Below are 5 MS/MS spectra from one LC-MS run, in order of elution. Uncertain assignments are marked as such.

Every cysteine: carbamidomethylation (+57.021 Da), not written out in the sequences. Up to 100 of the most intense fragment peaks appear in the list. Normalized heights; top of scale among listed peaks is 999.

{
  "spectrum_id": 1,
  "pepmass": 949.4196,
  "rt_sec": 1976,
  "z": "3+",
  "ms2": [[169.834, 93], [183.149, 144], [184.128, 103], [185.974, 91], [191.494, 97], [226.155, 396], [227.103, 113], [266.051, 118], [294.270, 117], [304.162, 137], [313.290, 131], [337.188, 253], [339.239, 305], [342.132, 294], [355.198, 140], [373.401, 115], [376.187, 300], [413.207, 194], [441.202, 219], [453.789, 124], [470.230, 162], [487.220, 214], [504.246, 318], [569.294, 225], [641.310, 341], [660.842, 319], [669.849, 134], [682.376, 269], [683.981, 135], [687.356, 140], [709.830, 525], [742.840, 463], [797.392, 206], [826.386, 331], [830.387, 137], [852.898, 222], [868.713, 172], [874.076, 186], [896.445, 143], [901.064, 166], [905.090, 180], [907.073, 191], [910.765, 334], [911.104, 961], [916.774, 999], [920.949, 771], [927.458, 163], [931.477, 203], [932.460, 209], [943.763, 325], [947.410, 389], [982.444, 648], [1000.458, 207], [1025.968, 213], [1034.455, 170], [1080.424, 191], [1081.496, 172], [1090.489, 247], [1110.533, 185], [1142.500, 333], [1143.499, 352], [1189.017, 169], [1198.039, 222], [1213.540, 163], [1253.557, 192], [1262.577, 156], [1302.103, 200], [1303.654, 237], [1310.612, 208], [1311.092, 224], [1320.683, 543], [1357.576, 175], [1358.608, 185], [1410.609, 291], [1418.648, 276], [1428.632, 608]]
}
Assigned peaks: 916.774 -> parent-H3PO4+++; 982.444 -> y9-H3PO4; 1428.632 -> b14; 1320.683 -> y12-H3PO4; 709.830 -> y12++; 226.155 -> b2; 1143.499 -> b10 M+1; 641.310 -> y5; 1142.500 -> b10; 826.386 -> y7; 943.763 -> parent-NH3+++; 660.842 -> y12-H3PO4++; 504.246 -> y4; 339.239 -> internal-PLK; 376.187 -> y3; 342.132 -> internal-PED; 1410.609 -> b14-H2O; 1418.648 -> y12; 682.376 -> b6; 337.188 -> b3-H2O; 1090.489 -> y21-H3PO4++; 569.294 -> b5; 852.898 -> y16++; 441.202 -> internal-PEDV; 487.220 -> y4-NH3; 1310.612 -> y25-H3PO4++; 797.392 -> b7; 1080.424 -> y9; 1110.533 -> y10-H3PO4; 1357.576 -> b13; 1189.017 -> y22++; 1213.540 -> b11; 927.458 -> b18++; 470.230 -> b4; 355.198 -> b3; 227.103 -> b4-NH3++
Likeliest peptide: KPEDVLDDDDAGSAPLKSS(+79.97)GQHQNDK (moderate, 80%); KPEDVLDDDDAGSAPLKS(+79.97)SGQHQNDK (very weak, 15%)
The fragments leave the site open.
Protein match: Basigin (BSG, P35613) | Observed mass: 2845.237 Da

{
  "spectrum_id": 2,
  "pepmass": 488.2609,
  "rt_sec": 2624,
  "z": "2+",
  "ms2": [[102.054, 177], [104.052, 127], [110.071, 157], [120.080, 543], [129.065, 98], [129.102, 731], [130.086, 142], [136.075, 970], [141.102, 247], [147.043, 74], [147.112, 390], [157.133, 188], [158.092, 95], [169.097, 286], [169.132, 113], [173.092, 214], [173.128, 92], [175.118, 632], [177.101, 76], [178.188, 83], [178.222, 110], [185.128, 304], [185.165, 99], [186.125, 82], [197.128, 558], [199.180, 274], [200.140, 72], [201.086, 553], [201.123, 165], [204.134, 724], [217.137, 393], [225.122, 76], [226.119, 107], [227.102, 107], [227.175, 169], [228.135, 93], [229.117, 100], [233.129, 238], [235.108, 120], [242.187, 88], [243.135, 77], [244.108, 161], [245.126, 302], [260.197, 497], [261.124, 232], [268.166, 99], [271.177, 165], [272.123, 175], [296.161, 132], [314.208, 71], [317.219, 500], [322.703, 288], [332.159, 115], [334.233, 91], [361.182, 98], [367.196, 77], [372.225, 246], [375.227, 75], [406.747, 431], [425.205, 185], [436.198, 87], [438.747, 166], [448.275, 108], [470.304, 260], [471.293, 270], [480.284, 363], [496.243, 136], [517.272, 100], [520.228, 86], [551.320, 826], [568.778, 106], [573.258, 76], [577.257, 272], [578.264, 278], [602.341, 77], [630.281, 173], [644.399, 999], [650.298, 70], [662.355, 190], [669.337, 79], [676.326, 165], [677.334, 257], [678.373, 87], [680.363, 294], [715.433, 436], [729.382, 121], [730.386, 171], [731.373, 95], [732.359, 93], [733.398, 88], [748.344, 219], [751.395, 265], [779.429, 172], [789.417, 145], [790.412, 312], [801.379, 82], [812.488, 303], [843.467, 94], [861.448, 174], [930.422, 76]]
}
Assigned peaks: 136.075 -> Y immonium; 551.320 -> y5; 129.102 -> y1-H2O; 204.134 -> y2; 197.128 -> a2; 317.219 -> y3; 147.112 -> y1; 480.284 -> y4; 680.363 -> y6; 751.395 -> y7; 662.355 -> y6-H2O; 425.205 -> b4; 102.054 -> E immonium; 272.123 -> internal-AEA; 130.086 -> y1-NH3; 496.243 -> b5; 296.161 -> b3; 268.166 -> a3; 733.398 -> y7-H2O; 186.125 -> y2-H2O; 367.196 -> y7-H2O++; 225.122 -> b2
Likeliest peptide: (-18.01)-EIAEAYLGK (moderate, 75%)
Observed mass: 974.507 Da

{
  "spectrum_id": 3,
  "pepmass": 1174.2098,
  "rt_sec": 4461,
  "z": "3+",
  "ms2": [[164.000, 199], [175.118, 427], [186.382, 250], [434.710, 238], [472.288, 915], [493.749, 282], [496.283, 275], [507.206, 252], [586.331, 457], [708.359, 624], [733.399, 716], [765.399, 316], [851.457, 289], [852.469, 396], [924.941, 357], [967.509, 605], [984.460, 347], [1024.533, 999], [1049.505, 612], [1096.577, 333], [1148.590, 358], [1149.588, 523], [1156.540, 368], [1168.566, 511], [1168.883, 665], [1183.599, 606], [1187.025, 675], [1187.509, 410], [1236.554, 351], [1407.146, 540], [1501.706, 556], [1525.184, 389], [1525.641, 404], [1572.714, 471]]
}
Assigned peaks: no ion series assigned
Likeliest peptide: unidentified
Observed mass: 3519.608 Da

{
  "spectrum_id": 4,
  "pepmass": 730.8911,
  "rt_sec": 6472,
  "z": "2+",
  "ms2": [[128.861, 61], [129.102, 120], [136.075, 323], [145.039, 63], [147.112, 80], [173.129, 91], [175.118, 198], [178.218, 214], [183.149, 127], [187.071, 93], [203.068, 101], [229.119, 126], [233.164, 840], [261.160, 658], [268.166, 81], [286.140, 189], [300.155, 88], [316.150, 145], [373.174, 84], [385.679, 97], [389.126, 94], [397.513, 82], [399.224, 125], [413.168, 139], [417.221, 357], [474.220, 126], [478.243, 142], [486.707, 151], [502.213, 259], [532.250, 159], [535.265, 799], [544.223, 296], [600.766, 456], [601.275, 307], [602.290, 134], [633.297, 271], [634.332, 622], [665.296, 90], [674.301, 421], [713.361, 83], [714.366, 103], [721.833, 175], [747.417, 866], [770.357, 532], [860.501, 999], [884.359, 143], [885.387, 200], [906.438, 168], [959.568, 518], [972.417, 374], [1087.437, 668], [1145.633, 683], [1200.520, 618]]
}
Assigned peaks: 860.501 -> y8; 747.417 -> y7; 535.265 -> y5; 1145.633 -> y11; 634.332 -> y6; 959.568 -> y9; 502.213 -> b5; 286.140 -> internal-DIG; 316.150 -> b3; 478.243 -> y4; 474.220 -> a5; 399.224 -> internal-IGEV; 714.366 -> b7; 203.068 -> b2; 300.155 -> internal-IGE; 373.174 -> b4
Likeliest peptide: SDIGEVILVGGMTR(+14.02) (very weak, 35%)
Observed mass: 1459.768 Da

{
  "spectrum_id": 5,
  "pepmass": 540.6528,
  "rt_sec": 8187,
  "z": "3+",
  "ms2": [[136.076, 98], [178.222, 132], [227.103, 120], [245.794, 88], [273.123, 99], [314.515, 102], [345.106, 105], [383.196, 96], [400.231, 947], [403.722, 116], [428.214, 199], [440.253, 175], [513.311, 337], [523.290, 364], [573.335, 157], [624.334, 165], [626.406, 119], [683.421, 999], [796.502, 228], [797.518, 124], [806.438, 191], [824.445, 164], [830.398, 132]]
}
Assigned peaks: 683.421 -> y7; 400.231 -> y4; 513.311 -> y5; 796.502 -> y8; 806.438 -> b8-H2O; 624.334 -> b6; 824.445 -> b8; 227.103 -> internal-PE; 626.406 -> y6
Likeliest peptide: QVGLPEVTLGLLPGAR (strong, 90%)
Precursor mass error: -2.5 ppm | Protein match: Peroxisomal bifunctional enzyme (EHHADH, Q08426) | Observed mass: 1618.937 Da | Cleavage: one end was not made by the enzyme | Order not shown by the fragments: Q1-E6, V7-T8, P13-R16

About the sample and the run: Sample origin: Homo sapiens. Conditions of this sample: material: retinal pigment epithelium, organelle-enriched fraction; clinical group: no AMD (Minnesota Grading System stage 1). Protein digestion was performed with trypsin. Acquired on Orbitrap Fusion Lumos.